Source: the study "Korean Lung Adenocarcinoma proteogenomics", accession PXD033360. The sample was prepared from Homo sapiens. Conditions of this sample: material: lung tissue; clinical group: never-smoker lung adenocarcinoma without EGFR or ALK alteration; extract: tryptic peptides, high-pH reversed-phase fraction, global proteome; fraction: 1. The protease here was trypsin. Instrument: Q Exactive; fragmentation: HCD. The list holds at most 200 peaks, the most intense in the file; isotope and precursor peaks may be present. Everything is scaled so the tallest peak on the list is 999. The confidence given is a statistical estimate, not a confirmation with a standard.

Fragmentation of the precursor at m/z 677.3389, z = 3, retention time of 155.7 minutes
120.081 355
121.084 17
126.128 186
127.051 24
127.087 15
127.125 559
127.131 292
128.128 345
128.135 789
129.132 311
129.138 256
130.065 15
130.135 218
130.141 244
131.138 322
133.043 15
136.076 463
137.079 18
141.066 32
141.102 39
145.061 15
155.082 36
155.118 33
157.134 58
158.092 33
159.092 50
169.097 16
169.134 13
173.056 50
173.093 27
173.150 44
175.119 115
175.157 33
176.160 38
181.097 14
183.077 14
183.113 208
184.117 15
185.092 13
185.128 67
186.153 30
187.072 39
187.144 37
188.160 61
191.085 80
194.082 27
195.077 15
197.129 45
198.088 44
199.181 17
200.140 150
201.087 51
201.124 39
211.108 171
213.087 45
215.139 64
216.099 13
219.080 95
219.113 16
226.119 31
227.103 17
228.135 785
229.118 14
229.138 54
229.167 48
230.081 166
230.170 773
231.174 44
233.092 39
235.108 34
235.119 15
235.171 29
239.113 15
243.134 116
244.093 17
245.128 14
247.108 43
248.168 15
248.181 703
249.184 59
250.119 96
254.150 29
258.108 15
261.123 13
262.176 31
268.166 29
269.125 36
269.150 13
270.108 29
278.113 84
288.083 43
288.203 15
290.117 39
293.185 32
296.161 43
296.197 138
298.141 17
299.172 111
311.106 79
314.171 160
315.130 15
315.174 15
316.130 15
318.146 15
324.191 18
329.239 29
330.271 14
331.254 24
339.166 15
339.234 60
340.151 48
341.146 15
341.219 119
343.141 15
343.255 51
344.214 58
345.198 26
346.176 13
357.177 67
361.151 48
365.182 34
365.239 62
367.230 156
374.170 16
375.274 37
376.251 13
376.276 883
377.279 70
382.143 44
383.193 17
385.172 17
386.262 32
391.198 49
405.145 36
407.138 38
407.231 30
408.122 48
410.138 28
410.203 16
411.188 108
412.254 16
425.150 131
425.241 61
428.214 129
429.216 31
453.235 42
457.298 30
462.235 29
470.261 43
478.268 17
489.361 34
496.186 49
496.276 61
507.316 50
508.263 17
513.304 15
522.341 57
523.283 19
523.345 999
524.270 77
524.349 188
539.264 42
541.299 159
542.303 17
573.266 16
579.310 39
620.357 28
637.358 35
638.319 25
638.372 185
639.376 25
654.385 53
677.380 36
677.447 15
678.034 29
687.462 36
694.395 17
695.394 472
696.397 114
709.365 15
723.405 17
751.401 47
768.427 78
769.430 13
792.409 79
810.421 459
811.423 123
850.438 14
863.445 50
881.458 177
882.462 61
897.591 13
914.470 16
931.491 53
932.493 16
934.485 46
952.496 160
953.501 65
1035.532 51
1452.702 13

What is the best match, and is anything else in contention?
{"LNLEAINYM[+15.9949]AADGDFK[+229.1629]": 0.99}

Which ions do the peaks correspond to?
mz,ion
120.08,imm(F)
121.08,imm(F) isotope
126.13,tag reporter
127.13,tag reporter
127.13,tag reporter
128.13,tag reporter
128.14,tag reporter
129.13,tag reporter
129.14,tag reporter
130.14,tag reporter
130.14,tag reporter
131.14,tag reporter
136.08,imm(Y)
137.08,imm(Y) isotope
145.06,int(DG-CO)
157.13,int(AI-CO)
173.06,int(DG)
173.09,int(EA-CO)
183.08,int(EA-H2O)
185.13,int(AI)
187.07,int(AD)
191.09,int(M[+15.9949]A-CO)
200.14,a2
201.09,int(EA)
211.11,b2-NH3
215.14,int(LE-CO)
219.08,int(M[+15.9949]A)
228.14,b2
229.14,b2 isotope
230.17,cleaved tag
231.17,cleaved tag isotope
243.13,int(LE)
244.09,int(ADG)
250.12,int(NY-CO)
258.11,int(AAD)
262.18,y2++
278.11,int(NY)
288.08,int(DGD)
290.12,int(M[+15.9949]AA)
296.16,int(LEA-H2O)
299.17,int(AIN)
311.11,int(YM[+15.9949])
314.17,int(LEA)
315.13,int(AADG)
315.17,int(LEA) isotope
324.19,b3-NH3
339.17,int(NLE-H2O)
341.22,b3
357.18,int(NLE)
376.28,y1
377.28,y1 isotope
382.14,int(YM[+15.9949]A)
391.20,int(INY)
405.15,int(M[+15.9949]AAD)
425.15,int(NYM[+15.9949])
428.21,int(NLEA)
429.22,int(NLEA) isotope
453.24,b4-NH3
462.24,int(AINY)
470.26,b4
496.19,int(NYM[+15.9949]A)
513.30,a5
523.28,b5-H2O
523.35,y2
524.27,b5-NH3
524.35,y2 isotope
541.30,b5
542.30,b5 isotope
620.36,y3-H2O
637.36,b6-NH3
638.37,y3
639.38,y3 isotope
654.39,b6
677.38,y4-H2O
695.39,y4
696.40,y4 isotope
751.40,b7-NH3
768.43,b7
769.43,b7 isotope
792.41,y5-H2O
810.42,y5
811.42,y5 isotope
863.45,y6-H2O
881.46,y6
882.46,y6 isotope
914.47,b8-NH3
931.49,b8
932.49,b8 isotope
934.49,y7-H2O
952.50,y7
953.50,y7 isotope
1035.53,y8-CH4SO

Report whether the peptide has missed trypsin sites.
Count: 0.